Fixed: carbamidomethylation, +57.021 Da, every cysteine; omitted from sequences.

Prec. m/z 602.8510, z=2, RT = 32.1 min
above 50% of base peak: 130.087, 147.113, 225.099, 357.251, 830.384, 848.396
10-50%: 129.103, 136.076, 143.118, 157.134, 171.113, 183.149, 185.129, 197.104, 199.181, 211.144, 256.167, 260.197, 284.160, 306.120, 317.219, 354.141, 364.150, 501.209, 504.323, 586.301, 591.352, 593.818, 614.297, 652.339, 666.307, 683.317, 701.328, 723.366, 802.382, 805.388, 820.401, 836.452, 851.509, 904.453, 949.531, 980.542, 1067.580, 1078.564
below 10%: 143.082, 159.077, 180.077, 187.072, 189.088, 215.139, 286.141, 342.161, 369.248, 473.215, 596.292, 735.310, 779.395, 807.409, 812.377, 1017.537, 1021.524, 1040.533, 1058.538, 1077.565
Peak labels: 147.113 -> y_1 +K | 260.197 -> y_2 +I | 317.219 -> y_3 +G | 652.339 -> y_6 +GYD | 723.366 -> y_7 +A | 836.452 -> y_8 +L | 949.531 -> y_9 +I | 143.082 -> b_2 +AA | 256.167 -> b_3 +I | 369.248 -> b_4 +I | 129.103 -> y_1-H2O | 130.087 -> y_1-NH3 | 286.141 -> DGI internal | 136.076 -> Imm-Y
Peptide call: AAIILAGYDGIK
Conf.: high
Next best: nothing close
PTMs: none
Molecular formula: C56H93N13O16
Theoretical neutral mass: 1203.6863 Da
Mass error: +0.9 ppm
Explained intensity: 26%
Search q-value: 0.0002
Neutral mass: 1203.687 Da
Order taken from the database: G7-D9

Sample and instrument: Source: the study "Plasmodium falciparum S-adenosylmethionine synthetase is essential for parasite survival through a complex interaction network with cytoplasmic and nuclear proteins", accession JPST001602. Experimental condition: organism: Plasmodium falciparum; strain: NF54; extract: streptavidin pull-down of biotinylated proteins; method: nanoLC-MS/MS Orbitrap Exploris 480 DDA positive mode. Proteins were subjected to digestion with trypsin. Fragment ions were generated by HCD.